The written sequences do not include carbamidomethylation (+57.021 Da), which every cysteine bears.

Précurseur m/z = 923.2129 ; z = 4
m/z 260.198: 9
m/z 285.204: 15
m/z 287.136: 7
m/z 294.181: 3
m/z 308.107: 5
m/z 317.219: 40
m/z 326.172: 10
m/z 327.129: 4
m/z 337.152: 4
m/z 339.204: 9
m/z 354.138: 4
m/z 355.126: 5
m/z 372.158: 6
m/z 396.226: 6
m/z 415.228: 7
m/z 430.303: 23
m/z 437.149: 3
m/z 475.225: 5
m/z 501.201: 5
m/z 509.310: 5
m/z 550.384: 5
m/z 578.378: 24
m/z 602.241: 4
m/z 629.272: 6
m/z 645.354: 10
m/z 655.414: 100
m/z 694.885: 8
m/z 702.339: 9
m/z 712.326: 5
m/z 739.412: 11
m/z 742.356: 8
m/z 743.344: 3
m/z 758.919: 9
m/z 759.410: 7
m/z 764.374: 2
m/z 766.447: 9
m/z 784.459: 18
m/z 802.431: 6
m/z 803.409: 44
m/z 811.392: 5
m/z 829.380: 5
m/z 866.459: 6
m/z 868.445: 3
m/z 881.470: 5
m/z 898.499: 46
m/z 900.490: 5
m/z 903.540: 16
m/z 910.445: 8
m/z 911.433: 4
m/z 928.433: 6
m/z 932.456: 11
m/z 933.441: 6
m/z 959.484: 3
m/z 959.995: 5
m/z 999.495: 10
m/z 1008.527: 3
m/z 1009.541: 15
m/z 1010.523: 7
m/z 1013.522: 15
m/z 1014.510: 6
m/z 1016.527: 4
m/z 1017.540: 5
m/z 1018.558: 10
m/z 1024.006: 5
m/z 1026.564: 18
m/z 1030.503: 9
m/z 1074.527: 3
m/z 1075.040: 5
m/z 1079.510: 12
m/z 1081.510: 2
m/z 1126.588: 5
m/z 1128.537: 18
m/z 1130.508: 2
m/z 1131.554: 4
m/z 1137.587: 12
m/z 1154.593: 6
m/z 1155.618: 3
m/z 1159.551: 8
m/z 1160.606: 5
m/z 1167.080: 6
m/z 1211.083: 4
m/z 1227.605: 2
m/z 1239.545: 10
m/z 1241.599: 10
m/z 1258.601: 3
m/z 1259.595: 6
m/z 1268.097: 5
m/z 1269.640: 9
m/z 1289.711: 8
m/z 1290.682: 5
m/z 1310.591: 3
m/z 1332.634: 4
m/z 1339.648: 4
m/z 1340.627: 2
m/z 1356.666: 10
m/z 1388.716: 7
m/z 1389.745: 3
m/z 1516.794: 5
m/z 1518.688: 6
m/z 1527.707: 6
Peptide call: RKPPVPLDWAEVQSQGEETNASDQQNEPQLGLK as its M+1 isotope (confidence 90%)
Modifications: none
Share of listed intensity explained: 55%
Bond coverage: 22 of 32
Taxon: Homo sapiens
Measured neutral mass: 3688.822 Da (M+1 peak)
Interpreted peaks: 260.198 -> y2; 285.204 -> b2; 287.136 -> internal-TNA; 294.181 -> internal-PPV; 317.219 -> y3; 326.172 -> internal-PLD; 339.204 -> internal-PQL; 396.226 -> internal-PQLG; 430.303 -> y4; 509.310 -> internal-PQLGL; 550.384 -> a5; 578.378 -> b5; 645.354 -> b11 2+; 655.414 -> y6; 694.885 -> b12 2+; 712.326 -> internal-PLDWAE; 758.919 -> b13 2+; 766.447 -> y7-H2O; 784.459 -> y7; 802.431 -> b14 2+; 866.459 -> b15 2+; 881.470 -> y8-NH3; 898.499 -> y8; 903.540 -> b8; 959.484 -> b17 2+; 1009.541 -> y9-NH3; 1024.006 -> b18 2+; 1026.564 -> y9; 1074.527 -> b19 2+; 1131.554 -> b20 2+; 1137.587 -> y10-NH3; 1167.080 -> b21 2+; 1259.595 -> b23-NH3 2+; 1268.097 -> b23 2+; 1269.640 -> y11; 1289.711 -> b11; 1339.648 -> y12-NH3; 1356.666 -> y12

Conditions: The sample was prepared from Homo sapiens. The sample: material: cell line; strain: HEYA8. Cleaved with trypsin. The spectra were recorded with HCD fragmentation.